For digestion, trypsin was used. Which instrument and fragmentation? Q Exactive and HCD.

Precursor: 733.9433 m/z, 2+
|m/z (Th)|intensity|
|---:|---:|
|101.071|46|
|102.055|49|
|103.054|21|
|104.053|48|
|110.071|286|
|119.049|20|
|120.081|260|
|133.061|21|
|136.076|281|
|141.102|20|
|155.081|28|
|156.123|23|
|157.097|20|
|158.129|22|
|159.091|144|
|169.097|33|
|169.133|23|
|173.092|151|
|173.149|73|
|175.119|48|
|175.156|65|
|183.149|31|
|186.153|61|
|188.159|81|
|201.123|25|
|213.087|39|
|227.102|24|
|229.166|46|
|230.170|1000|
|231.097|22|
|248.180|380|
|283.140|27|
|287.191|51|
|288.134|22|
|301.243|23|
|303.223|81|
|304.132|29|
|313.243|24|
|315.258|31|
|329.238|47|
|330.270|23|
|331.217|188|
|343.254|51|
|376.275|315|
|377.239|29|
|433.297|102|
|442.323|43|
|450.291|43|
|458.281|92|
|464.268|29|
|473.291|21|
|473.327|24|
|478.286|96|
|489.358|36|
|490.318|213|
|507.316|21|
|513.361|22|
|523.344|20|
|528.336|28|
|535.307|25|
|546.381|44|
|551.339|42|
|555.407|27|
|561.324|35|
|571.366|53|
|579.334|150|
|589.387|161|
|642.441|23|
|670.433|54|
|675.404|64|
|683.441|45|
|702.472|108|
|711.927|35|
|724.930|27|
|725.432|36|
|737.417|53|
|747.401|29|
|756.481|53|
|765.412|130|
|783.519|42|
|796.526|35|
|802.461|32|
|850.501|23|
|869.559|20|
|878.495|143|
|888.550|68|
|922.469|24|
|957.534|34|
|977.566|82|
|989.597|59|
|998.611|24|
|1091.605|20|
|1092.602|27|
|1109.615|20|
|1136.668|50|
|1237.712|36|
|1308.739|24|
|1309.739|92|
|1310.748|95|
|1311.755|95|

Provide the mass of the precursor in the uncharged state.
In daltons, 1465.872, from (m/z − 1.00728) × 2.

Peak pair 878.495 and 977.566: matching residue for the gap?
Between the peaks lies a gap of 99.071, matching valine (V), for which the residue mass is 99.068.

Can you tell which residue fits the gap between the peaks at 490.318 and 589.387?
Gap of 99.069 observed, consistent with residue mass 99.068 for valine (V).

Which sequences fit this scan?
[+229.1629]-TFTWLVNK[+229.1629]
ID confidence: 0.99
Not ruled out: none

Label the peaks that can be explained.
Imm-F: 120.081
Imm-W: 159.091
whole tag: 230.170
a1: 303.223
b1: 331.217
y1: 376.275
a2: 450.291
y2-17: 473.291
b2: 478.286
y2: 490.318
a3: 551.339
b3-18: 561.324
b3: 579.334
y3: 589.387
y4: 702.472
p-18^2+: 724.930
p-17^2+: 725.432
a4: 737.417
b4-18: 747.401
b4: 765.412
a5: 850.501
b5: 878.495
y5: 888.550
b6: 977.566
y6: 989.597
b7: 1091.605
b7 M+1: 1092.602
y7: 1136.668

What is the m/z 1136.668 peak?
It is y7 at m/z 1136.668: the last 7 residues (FTWLVNK), charge 1+.

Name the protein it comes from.
Myosin Ic, paralog b (MYO1C, A0A669D887), residues 415 to 422.

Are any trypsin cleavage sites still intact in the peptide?
Zero.

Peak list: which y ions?
y1, y2, y3, y4, y5, y6 and y7.